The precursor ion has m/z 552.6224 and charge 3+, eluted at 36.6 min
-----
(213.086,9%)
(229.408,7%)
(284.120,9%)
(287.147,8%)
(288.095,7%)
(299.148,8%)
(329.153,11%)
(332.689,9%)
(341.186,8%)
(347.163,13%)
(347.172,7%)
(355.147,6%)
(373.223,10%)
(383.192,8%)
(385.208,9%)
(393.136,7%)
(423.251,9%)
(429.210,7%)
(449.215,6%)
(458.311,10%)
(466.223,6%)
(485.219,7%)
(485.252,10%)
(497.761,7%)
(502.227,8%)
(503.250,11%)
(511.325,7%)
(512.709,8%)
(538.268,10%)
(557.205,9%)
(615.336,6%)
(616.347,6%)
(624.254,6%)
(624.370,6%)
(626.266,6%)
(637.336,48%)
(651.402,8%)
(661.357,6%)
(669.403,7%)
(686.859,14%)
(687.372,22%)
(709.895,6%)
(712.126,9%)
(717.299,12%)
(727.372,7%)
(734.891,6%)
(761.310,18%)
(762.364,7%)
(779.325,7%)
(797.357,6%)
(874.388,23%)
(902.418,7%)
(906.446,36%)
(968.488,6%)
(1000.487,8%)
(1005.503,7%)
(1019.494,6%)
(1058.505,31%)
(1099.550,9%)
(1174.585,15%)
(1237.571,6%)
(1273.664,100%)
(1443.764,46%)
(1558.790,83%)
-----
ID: PDAVVVAIIC(cam)DRGDR
Chance of being right: 99%
Molecular formula: C69H118N22O23S
Mass error: -0.4 ppm
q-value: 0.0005
Protein match: Cysteine synthase B (cysM, P16703)
Measured neutral mass: 1654.845 Da
Peptide ends: one end was not made by the enzyme
Order taken from the database: A7-R12, G13-R15
Peak labels:
213.086,b2+
284.120,b3+
329.153,y3-H2O+
347.172,y3+
383.192,b4+
385.208,internal DAVV
485.252,y4-H2O+
502.227,internal IIC(cam)D
538.268,y9++
637.336,y11++
686.859,y12++
761.310,y6-NH3+
874.388,y7-NH3+
1058.505,y9-NH3+
1174.585,y10+
1273.664,y11+
1443.764,y13+
1558.790,y14+

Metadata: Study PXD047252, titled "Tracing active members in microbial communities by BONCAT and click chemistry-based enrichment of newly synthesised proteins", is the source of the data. The study's record names Saccharomyces cerevisiae and Escherichia coli str. K-12 substr. W3110. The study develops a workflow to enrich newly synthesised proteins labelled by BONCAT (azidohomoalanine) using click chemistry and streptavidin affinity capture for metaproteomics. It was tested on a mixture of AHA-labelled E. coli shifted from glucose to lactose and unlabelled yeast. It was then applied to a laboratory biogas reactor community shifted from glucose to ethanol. Ball-mill lysis, acetone or methanol/chloroform protein extraction, click-chemistry biotin tagging, enrichment on amino acid-blocked streptavidin beads with DTT elution, FASP tryptic digestion; nanoLC timsTOF Pro in PASEF mode. Digestion of the proteins employed trypsin. Note that the instrument was Bruker Daltonics timsTOF series.